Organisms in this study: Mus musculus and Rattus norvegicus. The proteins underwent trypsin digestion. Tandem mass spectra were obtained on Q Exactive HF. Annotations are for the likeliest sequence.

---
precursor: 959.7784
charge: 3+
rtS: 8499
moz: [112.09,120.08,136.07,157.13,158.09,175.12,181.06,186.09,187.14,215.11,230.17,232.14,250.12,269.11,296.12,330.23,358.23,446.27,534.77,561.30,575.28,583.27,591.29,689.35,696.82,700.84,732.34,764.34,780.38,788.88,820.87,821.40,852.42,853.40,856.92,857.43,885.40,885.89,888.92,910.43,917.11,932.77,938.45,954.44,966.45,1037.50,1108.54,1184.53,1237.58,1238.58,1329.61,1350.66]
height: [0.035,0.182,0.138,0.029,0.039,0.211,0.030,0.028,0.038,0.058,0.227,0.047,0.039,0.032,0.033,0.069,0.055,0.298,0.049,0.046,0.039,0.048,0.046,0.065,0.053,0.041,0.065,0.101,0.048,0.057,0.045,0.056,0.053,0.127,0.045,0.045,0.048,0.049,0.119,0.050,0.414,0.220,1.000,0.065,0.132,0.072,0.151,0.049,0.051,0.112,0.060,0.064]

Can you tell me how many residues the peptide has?
Its length is 22 residues.

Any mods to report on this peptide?
Yes; a TMT 6/10/11-plex tag on the N-terminus, oxidation on M2 and oxidation on M5.

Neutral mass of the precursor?
(m/z − 1.00728) × 3 = 2876.313 Da.

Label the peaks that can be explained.
938.45,parent-CH4SO+++
446.27,y_4+
230.17,cleaved tag
175.12,y_1+
120.08,imm F
1108.54,y_10+
136.07,imm Y
966.45,y_8+
764.34,b_10++
1037.50,y_9+
330.23,a_1+
689.35,y_6+
1350.66,y_12+
215.11,y_2-NH3+
358.23,b_1+
852.42,y_7+
1237.58,y_11+
885.40,b_12++
232.14,y_2+
561.30,y_5+
820.87,b_11++
158.09,y_1-NH3+
112.09,imm R-NH3

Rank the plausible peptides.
{"[+229.1629]-QM[+15.9949]REM[+15.9949]EENFALEAANYQDTIGR": "99%"}